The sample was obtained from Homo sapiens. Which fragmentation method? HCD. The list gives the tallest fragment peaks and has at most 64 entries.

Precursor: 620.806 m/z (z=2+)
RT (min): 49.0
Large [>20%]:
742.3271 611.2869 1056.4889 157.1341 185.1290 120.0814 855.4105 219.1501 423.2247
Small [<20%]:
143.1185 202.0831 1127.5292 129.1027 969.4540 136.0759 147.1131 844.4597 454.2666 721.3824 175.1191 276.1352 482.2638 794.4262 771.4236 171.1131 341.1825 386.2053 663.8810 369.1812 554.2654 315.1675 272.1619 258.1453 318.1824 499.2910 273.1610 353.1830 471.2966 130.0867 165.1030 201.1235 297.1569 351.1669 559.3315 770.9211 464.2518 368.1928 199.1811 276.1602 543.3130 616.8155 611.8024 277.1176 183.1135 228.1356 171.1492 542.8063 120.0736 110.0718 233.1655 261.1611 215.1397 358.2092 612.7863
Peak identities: 147.1131 = y1; 276.1602 = y2; 423.2247 = y3; 554.2654 = y4; 611.2869 = y5; 742.3271 = y6; 855.4105 = y7; 969.4540 = y8; 1056.4889 = y9; 1127.5292 = y10; 185.1290 = b2; 272.1619 = b3; 386.2053 = b4; 499.2910 = b5; 129.1027 = y1-H2O; 130.0867 = y1-NH3; 258.1453 = y2-H2O; 368.1928 = b4-H2O; 369.1812 = b4-NH3; 482.2638 = b5-NH3; 157.1341 = a2; 358.2092 = a4; 471.2966 = a5; 611.8024 = parent-H2O++; 202.0831 = internal SN; 228.1356 = internal NL; 277.1176 = internal FE; 297.1569 = internal SNL-H2O; 315.1675 = internal SNL; 120.0814 = imm. F
Top hit: LASNLMGMFEK
Match confidence: 99%
Molecular formula: C54H89N13O16S2
Protein match: Rab GDP dissociation inhibitor alpha (GDI1, P31150)
Protein positions: 127-137
Order not shown by the fragments: none